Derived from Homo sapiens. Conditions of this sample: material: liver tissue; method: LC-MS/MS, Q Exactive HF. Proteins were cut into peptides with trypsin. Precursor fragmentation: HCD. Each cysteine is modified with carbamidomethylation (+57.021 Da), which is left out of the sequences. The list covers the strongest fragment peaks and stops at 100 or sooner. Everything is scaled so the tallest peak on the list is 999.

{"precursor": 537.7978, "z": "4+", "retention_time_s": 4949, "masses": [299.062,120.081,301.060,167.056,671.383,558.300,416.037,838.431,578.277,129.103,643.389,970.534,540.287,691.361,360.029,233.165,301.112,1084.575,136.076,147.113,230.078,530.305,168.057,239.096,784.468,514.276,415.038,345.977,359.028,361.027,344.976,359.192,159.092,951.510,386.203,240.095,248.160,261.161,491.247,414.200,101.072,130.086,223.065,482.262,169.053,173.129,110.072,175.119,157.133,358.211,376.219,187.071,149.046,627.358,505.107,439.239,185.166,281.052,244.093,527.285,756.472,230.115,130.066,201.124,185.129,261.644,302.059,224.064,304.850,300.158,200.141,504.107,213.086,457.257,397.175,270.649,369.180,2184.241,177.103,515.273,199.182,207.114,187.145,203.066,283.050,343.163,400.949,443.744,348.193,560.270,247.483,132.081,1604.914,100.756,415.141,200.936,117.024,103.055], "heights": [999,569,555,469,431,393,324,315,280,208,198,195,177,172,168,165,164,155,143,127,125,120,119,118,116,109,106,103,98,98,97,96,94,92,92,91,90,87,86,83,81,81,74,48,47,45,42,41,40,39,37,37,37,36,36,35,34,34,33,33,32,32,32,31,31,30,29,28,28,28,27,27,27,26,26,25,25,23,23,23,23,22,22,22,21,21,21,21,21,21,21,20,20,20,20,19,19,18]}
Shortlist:
#1 RQATTIIADNIIFLSDQTK: near certain, 99%
Elemental formula: C94H158N26O31 | Error: +1.6 ppm | Explained intensity: 45% | Bond coverage: 14 of 18 | Organism: Homo sapiens | Precursor neutral mass: 2147.162 Da
Assignments: Q immonium 101.072; F immonium 120.081; y1-18 129.103; y1-17 130.086; y1 147.113; y2 248.160; b5-18^2+ 270.649; int. IAD 300.158; int. ADN 301.112; int. DNI 343.163; int. FLS 348.193; y3-18 358.211; y3-17 359.192; y3 376.219; int. IADN 414.200; b4-18 439.239; b4 457.257; y4 491.247; a5 530.305; b5-18 540.287; b5 558.300; y5-18 560.270; y5 578.277; a6 643.389; b6 671.383; y6 691.361; a7 756.472; b7 784.468; y7 838.431; y8 951.510; b9 970.534; b10 1084.575